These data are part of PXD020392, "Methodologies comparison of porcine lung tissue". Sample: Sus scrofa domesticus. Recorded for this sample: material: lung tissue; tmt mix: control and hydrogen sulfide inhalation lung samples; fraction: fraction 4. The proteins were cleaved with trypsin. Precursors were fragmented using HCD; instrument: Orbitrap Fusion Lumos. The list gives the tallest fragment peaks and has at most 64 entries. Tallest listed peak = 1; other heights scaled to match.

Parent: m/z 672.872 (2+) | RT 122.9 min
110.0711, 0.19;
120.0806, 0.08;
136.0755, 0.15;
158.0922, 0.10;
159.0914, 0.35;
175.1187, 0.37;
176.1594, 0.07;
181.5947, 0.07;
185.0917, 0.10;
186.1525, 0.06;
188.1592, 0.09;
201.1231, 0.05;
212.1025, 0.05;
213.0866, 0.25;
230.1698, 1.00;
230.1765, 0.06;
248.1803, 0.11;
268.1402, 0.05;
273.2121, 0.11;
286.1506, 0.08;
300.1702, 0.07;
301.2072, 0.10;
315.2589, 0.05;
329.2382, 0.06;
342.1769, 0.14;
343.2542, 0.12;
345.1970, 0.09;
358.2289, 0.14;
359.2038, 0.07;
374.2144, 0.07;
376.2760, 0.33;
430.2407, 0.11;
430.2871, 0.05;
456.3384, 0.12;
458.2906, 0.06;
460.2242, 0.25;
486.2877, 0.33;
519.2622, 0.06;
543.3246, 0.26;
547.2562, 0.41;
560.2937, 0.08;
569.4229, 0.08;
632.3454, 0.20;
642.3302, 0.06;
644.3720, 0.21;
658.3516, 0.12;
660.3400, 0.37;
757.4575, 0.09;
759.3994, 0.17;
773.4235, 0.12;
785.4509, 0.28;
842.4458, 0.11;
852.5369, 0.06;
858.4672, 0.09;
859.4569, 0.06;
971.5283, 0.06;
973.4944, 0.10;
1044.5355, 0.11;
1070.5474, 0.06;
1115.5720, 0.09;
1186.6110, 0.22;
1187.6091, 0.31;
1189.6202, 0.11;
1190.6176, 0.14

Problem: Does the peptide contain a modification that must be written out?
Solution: Yes, the peptide carries a TMT 6/10/11-plex tag on the N-terminus.

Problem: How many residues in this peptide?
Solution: Length: 9 residues.

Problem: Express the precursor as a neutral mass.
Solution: (m/z − 1.00728) × 2 = 1343.729 Da.

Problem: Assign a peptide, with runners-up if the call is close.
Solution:
  (+229.16)-AGQWLWAQR, almost certain, 99%

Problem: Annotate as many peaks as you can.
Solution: 158.0922 = y1-NH3, 159.0914 = imm(W), 175.1187 = y1, 230.1698 = intact tag, 273.2121 = a1, 286.1506 = y2-NH3, 301.2072 = b1, 358.2289 = b2, 374.2144 = y3, 458.2906 = a3, 486.2877 = b3, 560.2937 = y4, 757.4575 = a5, 785.4509 = b5, 859.4569 = y6, 971.5283 = b6, 1044.5355 = y8
Likely interfering peptide: (+229.16)-DDSIISSPDVTDIAPSR (3+), giving 359.2038 = y3, 430.2407 = y4, 460.2242 = b2, 543.3246 = y5, 547.2562 = b3, 658.3516 = y6, 660.3400 = b4, 759.3994 = y7, 773.4235 = b5, 858.4672 = y8, 973.4944 = y9, 1070.5474 = y10